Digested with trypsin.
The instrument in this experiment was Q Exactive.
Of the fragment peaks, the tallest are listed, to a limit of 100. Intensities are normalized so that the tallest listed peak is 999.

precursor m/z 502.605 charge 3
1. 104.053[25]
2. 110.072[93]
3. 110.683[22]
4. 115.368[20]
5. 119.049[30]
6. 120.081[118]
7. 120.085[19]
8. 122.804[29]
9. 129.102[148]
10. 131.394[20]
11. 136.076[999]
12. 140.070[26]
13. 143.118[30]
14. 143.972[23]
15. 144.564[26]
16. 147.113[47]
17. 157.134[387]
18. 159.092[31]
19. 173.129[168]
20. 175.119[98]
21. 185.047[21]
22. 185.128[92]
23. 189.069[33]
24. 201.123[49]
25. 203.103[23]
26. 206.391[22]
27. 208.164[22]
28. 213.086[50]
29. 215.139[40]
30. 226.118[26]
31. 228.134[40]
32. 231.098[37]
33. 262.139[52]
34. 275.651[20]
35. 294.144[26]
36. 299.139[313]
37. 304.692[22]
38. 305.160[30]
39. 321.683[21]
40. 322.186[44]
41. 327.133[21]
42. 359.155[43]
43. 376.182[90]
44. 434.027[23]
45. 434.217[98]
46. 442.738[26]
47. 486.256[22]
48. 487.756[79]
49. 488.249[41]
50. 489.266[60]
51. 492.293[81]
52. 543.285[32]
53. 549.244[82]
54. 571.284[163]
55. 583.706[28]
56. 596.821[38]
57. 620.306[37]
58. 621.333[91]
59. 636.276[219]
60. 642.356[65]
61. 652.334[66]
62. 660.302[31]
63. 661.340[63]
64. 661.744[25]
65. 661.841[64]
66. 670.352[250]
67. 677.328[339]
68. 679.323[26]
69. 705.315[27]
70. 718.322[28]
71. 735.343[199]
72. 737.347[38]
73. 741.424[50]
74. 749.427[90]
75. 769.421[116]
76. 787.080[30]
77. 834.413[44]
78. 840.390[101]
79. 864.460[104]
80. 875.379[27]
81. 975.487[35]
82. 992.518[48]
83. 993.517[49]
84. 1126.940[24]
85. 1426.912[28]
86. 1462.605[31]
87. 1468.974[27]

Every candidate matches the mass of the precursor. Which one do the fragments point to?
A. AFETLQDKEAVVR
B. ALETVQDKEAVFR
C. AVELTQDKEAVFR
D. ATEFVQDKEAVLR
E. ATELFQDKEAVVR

Best fit: B
A count of matched b and y ions gives 1 for A, 12 for B, 9 for C, 1 for D and 1 for E.

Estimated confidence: very strong, 99%
Assignments:
* 175.119 = y1
* 322.186 = y2
* 492.293 = y4
* 621.333 = y5
* 749.427 = y6
* 864.460 = y7
* 992.518 = y8
* 596.821 = y10++
* 661.340 = y11++
* 185.128 = b2
* 642.356 = b6
* 543.285 = b10++
* 305.160 = y2-NH3
* 975.487 = y8-NH3
* 487.756 = y8-H2O++
* 488.249 = y8-NH3++
* 652.334 = y11-H2O++
* 157.134 = a2
* 120.081 = Imm-F
* 661.841 = y11++ M+1
* 993.517 = y8 M+1